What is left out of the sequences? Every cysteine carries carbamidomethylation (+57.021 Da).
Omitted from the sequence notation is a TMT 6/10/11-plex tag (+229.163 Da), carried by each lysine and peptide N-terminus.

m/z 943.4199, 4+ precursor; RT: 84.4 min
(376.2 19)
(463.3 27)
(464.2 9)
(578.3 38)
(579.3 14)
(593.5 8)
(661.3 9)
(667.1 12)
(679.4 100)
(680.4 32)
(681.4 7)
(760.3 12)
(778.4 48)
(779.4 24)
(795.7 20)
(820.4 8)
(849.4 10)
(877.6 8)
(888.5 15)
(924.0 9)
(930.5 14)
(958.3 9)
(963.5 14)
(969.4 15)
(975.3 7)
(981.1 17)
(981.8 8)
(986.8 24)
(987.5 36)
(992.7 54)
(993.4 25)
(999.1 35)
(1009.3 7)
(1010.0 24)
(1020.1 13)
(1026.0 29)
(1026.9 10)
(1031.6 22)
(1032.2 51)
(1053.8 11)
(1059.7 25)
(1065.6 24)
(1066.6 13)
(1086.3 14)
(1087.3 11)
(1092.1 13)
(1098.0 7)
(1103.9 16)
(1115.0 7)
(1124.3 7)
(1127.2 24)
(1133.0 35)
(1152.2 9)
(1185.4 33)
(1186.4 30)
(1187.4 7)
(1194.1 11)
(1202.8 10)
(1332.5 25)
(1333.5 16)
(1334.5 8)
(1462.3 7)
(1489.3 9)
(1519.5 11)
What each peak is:
* 376.2 = y1 +K
* 463.3 = y2 +S
* 578.3 = y3 +D
* 679.4 = y4 +T
* 778.4 = y5 +V
* 849.4 = y6 +A
* 1065.6 = y8 +DT
* 820.4 = y14^2
* 877.6 = y15^2 +N
* 1127.2 = y20^2
* 1086.3 = b7
* 1185.4 = b8 +V
* 1332.5 = b9 +F
* 888.5 = b14^2
* 1009.3 = b16^2 +NQ
* 1152.2 = b19^2 +NNG
* 1202.8 = b20^2 +T
* 661.3 = y4-18
* 464.2 = y2 13C
* 579.3 = y3 13C
* 680.4 = y4 13C
* 779.4 = y5 13C
* 1087.3 = b7 13C
* 1186.4 = b8 13C
* 1333.5 = b9 13C
Rank 1: TTS[+79.9663]EDNEVFGEADANQNNGTSSQDTAVTDSK
ID confidence: about even
Lower-ranked matches: TT[+79.9663]SEDNEVFGEADANQNNGTSSQDTAVTDSK [less likely]; T[+79.9663]TSEDNEVFGEADANQNNGTSSQDTAVTDSK [less likely]
Species: Homo sapiens | Precursor neutral mass: 3769.650 Da

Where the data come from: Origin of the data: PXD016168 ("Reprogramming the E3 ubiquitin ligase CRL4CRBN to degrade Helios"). Species: Homo sapiens. Recorded for this sample: run type: fraction series; strain: Jurkat; material: cells; health: T-cell acute lymphoblastic leukemia cell line; time: 4 hours; tmt channels: vehicle (DMSO) x3, ALV1 1 µM, ALV2 1 µM; fraction: 1. enzyme=trypsin. Recorded with CID fragmentation (instrument: Orbitrap Fusion Lumos). The fragment scans are low resolution (about ±0.5 m/z).